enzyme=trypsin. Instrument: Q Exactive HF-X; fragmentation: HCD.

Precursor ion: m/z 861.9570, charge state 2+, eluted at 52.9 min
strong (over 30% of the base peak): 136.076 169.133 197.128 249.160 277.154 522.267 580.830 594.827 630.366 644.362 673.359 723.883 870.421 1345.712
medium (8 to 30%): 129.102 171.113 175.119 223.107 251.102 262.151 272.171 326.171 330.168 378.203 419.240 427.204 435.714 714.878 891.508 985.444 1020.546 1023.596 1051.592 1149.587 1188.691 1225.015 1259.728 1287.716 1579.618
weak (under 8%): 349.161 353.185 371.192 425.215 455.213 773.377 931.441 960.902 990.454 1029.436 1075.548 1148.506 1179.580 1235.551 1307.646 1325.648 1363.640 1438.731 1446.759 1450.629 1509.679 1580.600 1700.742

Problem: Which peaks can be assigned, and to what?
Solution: 175.12 = y1 +R | 272.17 = y2 +P | 419.24 = y3 +F | 891.51 = y8 | 1020.55 = y9 +E | 1149.59 = y10 +E | 1345.71 = y12 +PV | 673.36 = y12^2 | 1446.76 = y13 +T | 723.88 = y13^2 | 277.15 = b2 +IY | 378.20 = b3 +T | 714.88 = y13-H2O^2 | 249.16 = a2 | 326.17 = int. PVE | 455.21 = int. PVEE | 136.08 = immonium Y

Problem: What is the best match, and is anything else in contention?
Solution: IYTPVEESSIGKFPR
Confidence: 99%
Also possible: n/a

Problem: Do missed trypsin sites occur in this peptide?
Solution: The peptide has 1, after K12.

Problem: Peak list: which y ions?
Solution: y1, y2, y3, y8, y9, y10, y12 and y13.

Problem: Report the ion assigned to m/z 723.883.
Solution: The ion y13^2 gives the peak at m/z 723.883; it corresponds to the last 13 residues (TPVEESSIGKFPR), charge 2+.